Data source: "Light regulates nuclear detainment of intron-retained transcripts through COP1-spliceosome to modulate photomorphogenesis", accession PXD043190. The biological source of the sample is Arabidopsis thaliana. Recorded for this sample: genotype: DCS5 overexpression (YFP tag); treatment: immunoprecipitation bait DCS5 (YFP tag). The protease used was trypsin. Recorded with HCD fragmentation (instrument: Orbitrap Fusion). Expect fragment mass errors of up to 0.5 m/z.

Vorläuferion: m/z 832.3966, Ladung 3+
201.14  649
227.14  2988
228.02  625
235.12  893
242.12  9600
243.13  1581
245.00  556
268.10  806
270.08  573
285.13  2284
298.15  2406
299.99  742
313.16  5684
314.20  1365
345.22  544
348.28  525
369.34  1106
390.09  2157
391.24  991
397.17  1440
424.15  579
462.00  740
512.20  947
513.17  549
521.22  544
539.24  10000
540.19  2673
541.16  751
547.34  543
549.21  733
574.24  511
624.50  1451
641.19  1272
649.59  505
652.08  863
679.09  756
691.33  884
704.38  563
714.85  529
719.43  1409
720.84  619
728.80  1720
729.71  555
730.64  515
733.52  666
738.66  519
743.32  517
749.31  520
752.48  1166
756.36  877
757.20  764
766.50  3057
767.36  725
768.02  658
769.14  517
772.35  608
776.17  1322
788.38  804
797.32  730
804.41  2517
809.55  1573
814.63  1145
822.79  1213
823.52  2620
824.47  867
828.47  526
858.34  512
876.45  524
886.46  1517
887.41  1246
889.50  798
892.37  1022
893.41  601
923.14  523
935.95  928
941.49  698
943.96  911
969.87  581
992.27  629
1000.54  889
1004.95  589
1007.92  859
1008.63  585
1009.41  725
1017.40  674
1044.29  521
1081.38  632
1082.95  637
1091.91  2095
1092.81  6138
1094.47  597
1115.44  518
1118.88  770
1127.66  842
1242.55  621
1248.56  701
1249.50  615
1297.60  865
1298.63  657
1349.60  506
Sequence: AGLAPAEVDEDGKEINPHIPEYM
Estimated confidence: 0.99
Also possible: nothing close
Molecular formula: C109H167N27O38S; Theoretical neutral mass: 2494.1686 Da; Share of listed intensity explained: 29%; Bonds covered: 6 of 22; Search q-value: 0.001; Order taken from the database: A1-L3, A4-A6, E7-K13, E14-I15, P17-I19, P20-M23
Assigned peaks: 539.24 -> y4; 886.46 -> y7; 1000.54 -> y8; 1242.55 -> y10; 1007.92 -> y17^2; 1127.66 -> y20^2; 242.12 -> b3; 424.15 -> y3-H2O; 521.22 -> y4-H2O; 313.16 -> y2 or b4; 1091.91 -> y19^2 or b21^2; 540.19 -> y4+i